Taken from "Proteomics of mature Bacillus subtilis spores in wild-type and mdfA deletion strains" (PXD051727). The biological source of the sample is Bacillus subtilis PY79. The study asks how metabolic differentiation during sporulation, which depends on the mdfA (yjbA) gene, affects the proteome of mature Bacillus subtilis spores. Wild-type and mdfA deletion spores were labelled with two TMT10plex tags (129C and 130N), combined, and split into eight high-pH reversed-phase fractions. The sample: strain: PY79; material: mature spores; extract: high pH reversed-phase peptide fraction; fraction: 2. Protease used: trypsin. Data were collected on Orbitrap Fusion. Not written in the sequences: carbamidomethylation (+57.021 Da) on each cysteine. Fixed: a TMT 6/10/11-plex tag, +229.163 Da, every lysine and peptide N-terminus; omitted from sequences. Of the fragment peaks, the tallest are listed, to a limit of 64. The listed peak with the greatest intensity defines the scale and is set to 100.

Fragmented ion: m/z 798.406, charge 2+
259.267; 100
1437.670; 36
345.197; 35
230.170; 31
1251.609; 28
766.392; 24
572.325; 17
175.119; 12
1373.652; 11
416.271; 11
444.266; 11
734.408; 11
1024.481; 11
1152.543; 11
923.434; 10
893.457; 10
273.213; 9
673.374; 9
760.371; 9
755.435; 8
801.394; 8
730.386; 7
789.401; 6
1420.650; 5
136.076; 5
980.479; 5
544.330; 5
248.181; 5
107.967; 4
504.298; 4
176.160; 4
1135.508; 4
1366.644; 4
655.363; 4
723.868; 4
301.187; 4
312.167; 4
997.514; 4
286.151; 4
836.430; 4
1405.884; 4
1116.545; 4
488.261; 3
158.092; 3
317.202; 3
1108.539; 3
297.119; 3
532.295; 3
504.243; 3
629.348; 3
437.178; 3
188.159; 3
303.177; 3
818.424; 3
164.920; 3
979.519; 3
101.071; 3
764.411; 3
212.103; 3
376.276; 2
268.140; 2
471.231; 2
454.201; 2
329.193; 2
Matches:
  DVQTYGSQGQQR: 0.99
PTMs: only the fixed ones | Formula: C63[13C]4H107N20[15N]O24 | Intensity explained: 46% | Cleavages seen: 9 of 11 | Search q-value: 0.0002 | Observed mass: 1594.797 Da
Marked peaks:
- 175.12: y1
- 303.18: y2
- 488.26: y4
- 760.37: y7
- 923.43: y8
- 1024.48: y9
- 1152.54: y10
- 1251.61: y11
- 345.20: b1
- 444.27: b2
- 572.33: b3
- 673.37: b4
- 836.43: b5
- 893.46: b6
- 1108.54: b8
- 158.09: y1-NH3
- 286.15: y2-NH3
- 471.23: y4-NH3
- 1135.51: y10-NH3
- 655.36: b4-H2O
- 818.42: b5-H2O
- 317.20: a1
- 416.27: a2
- 544.33: a3
- 789.40: prec-H2O++
- 101.07: immonium Q
- 136.08: immonium Y
- 230.17: intact tag